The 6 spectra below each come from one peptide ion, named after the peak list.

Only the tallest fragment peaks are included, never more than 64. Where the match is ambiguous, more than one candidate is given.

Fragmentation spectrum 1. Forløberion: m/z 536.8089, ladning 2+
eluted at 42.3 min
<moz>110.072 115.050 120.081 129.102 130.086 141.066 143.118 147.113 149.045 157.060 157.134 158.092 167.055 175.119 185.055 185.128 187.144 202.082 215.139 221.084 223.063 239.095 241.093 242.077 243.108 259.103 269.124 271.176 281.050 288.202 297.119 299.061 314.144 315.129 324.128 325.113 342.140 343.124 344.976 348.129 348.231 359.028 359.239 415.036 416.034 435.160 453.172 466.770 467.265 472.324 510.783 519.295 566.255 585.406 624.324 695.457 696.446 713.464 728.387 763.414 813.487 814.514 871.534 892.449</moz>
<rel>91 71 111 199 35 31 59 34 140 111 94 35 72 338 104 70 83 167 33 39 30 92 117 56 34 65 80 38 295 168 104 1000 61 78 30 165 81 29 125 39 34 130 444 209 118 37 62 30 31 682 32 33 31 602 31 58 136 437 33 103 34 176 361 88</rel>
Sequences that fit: {"SNGTQLLALR": 0.99}
Calculated monoisotopic mass: 1071.6037 Da | Error: -0.4 ppm | Residues whose order the peaks leave open: S1-N2
Annotated peaks: 472.32 is y4, 585.41 is y5, 359.24 is y3, 713.46 is y6, 871.53 is y8, 175.12 is y1, 814.51 is y7, 288.20 is y2, 202.08 is b2, 241.09 is b3-H2O, 185.06 is b2-NH3, 157.13 is internal-LA-CO, 342.14 is b4-H2O, 185.13 is internal-LA, 259.10 is b3, 242.08 is b3-NH3, 271.18 is y2-NH3, 158.09 is y1-NH3, 343.12 is b4-NH3

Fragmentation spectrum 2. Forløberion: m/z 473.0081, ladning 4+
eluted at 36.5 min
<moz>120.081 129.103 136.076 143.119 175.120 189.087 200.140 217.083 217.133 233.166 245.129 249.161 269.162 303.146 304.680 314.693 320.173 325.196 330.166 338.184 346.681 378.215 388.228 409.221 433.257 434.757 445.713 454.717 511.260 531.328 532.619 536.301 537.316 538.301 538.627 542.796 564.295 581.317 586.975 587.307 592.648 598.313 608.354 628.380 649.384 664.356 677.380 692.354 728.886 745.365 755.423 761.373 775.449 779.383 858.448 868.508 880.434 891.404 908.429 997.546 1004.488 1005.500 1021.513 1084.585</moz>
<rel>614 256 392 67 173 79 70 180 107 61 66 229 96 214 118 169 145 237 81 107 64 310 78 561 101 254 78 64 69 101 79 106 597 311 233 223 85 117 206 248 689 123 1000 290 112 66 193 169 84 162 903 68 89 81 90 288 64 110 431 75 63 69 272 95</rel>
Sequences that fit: {"LYRPFQSELFAKRAY": 0.98}
Calculated monoisotopic mass: 1887.9996 Da | Error: +2.0 ppm | Residues whose order the peaks leave open: Y2-R3, P4-F5, R13-Y15
Annotated peaks: 608.35 is y5, 755.42 is y6, 592.65 is y14+++, 120.08 is immonium F, 537.32 is y4, 409.22 is y3, 136.08 is immonium Y, 378.22 is y6++, 868.51 is y7, 1021.51 is b8, 434.76 is y7++, 249.16 is a2, 542.80 is y9++, 677.38 is b5, 217.08 is internal-SE, 320.17 is internal-YR, 598.31 is y10-NH3++, 304.68 is y5++, 649.38 is a5, 217.13 is b3++, 433.26 is b3, 269.16 is y4++, 1084.59 is y9, 564.30 is internal-YRPF, 728.89 is y12++, 330.17 is internal-SEL, 189.09 is internal-SE-CO, 997.55 is y8, 200.14 is internal-AK, 511.26 is b8++, 1005.50 is b8-NH3 13C, 245.13 is internal-PF, 1004.49 is b8-NH3

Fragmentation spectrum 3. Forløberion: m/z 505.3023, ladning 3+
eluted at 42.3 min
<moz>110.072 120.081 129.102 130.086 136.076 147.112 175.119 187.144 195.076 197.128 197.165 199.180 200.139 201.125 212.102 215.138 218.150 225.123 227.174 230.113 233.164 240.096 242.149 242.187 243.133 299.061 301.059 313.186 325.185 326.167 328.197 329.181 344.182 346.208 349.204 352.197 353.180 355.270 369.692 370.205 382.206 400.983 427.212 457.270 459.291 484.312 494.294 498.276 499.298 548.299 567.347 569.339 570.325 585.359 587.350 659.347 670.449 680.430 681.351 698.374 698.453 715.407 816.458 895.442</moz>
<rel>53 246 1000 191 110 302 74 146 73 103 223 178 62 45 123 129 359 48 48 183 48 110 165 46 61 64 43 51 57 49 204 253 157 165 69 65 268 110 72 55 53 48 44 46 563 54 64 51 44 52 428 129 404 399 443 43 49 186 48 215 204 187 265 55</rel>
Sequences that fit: {"KIIETLTQQLQAK": 0.99}
Calculated monoisotopic mass: 1512.8875 Da | Error: -1.6 ppm | Residues whose order the peaks leave open: K1-I2
Annotated peaks: 129.10 is y1-H2O, 459.29 is y4, 587.35 is y5, 567.35 is b5-H2O, 570.33 is y5-NH3, 585.36 is b5, 218.15 is y2, 147.11 is y1, 816.46 is y7, 329.18 is y3-NH3, 328.20 is y3-H2O, 130.09 is y1-NH3, 715.41 is y6, 680.43 is b6-H2O, 230.11 is internal-TQ, 199.18 is internal-II-CO, 242.15 is internal-QL, 346.21 is y3, 344.18 is internal-IET, 187.14 is internal-TL-CO, 215.14 is internal-TL, 212.10 is internal-TQ-H2O, 355.27 is b3, 197.13 is internal-TL-H2O, 200.14 is y2-H2O, 243.13 is internal-IE, 370.21 is internal-QQL, 484.31 is b4, 313.19 is internal-LQA, 225.12 is internal-IE-H2O, 227.17 is internal-II, 242.19 is b2, 201.13 is y2-NH3, 499.30 is precursor-H2O+++

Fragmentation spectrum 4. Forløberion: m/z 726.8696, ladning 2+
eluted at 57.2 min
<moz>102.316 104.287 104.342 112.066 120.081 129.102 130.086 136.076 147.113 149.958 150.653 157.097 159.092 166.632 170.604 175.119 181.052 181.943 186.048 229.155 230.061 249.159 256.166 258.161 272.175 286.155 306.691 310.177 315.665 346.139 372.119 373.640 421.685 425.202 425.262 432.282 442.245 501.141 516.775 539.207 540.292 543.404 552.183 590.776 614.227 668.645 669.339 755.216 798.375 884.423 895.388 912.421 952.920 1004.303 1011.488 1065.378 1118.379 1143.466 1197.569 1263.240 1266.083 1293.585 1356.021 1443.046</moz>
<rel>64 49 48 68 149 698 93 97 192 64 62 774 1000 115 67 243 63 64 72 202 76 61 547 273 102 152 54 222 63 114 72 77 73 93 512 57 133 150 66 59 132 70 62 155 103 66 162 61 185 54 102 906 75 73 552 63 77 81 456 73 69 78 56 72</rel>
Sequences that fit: {"[+43.0058]-LVWVNEEDHLR": 0.99}
Calculated monoisotopic mass: 1451.7157 Da | Error: +6.1 ppm | Residues whose order the peaks leave open: H9-L10
Annotated peaks: 159.09 is immonium W, 912.42 is y7, 157.10 is b1, 129.10 is a1, 1011.49 is y8, 256.17 is b2, 425.26 is y3, 1197.57 is y9, 258.16 is internal-VW-CO, 175.12 is y1, 798.38 is y6, 669.34 is y5, 590.78 is y9-NH3++, 286.16 is internal-VW, 442.25 is b3, 540.29 is y4, 895.39 is y7-NH3

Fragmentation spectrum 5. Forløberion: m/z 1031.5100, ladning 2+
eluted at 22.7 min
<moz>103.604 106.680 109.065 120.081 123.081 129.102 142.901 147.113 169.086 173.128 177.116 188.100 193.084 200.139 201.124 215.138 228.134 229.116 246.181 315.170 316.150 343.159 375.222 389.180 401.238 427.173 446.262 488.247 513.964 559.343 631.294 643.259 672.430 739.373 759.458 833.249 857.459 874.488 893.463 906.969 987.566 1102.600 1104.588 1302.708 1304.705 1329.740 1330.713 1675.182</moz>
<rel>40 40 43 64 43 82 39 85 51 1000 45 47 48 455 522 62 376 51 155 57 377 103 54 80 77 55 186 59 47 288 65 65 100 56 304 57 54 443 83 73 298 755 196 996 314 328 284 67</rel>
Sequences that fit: {"[+42.0106]-SMDNNRSLDLDSIIAEVK": 0.99}
Calculated monoisotopic mass: 2061.0048 Da | Error: +0.3 ppm | Residues whose order the peaks leave open: S1-R6, S7-L8
Annotated peaks: 173.13 is internal-SL-CO, 1302.71 is y12, 1102.60 is y10, 201.12 is internal-SL, 874.49 is y8, 316.15 is internal-SLD, 759.46 is y7, 987.57 is y9, 559.34 is y5, 446.26 is y4, 246.18 is y2, 672.43 is y6, 147.11 is y1, 129.10 is y1-H2O, 857.46 is y8-NH3, 375.22 is y3, 229.12 is internal-LD

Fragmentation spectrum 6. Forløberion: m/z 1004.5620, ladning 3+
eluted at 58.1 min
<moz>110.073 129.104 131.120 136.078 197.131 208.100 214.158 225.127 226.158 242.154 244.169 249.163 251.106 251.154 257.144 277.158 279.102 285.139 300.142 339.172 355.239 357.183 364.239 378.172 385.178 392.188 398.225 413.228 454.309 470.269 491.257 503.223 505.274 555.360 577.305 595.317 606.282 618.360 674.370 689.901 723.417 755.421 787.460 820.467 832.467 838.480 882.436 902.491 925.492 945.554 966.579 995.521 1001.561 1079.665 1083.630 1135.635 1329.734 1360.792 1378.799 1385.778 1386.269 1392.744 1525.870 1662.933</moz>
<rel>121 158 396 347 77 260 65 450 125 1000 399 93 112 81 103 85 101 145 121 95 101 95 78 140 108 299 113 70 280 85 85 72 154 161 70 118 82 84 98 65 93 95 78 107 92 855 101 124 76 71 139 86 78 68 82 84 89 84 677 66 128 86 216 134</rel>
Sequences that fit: {"LQLDYVDLYLIHFPVSVKPGEEVIPK": 0.90}
Calculated monoisotopic mass: 3010.6419 Da | Error: +7.4 ppm | Residues whose order the peaks leave open: L1-Q2, Y5-I11, P14-I24, P25-K26
Annotated peaks: 242.15 is b2, 1378.80 is y13, 225.13 is b2-NH3, 244.17 is y2, 136.08 is immonium Y, 392.19 is internal-LDY, 1525.87 is y14, 129.10 is y1-H2O, 505.27 is internal-DLYL, 378.17 is internal-DYV, 1662.93 is y15, 1386.27 is y24++ 13C, 226.16 is y2-H2O, 110.07 is immonium H, 398.23 is internal-IHF, 355.24 is b3, 357.18 is internal-QLD, 491.26 is internal-LDYV, 470.27 is b4, 1360.79 is y13-H2O, 364.24 is internal-LIH, 1385.78 is y24++, 214.16 is a2, 689.90 is y13++

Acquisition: Source species: Homo sapiens. Note that fragmentation was by HCD.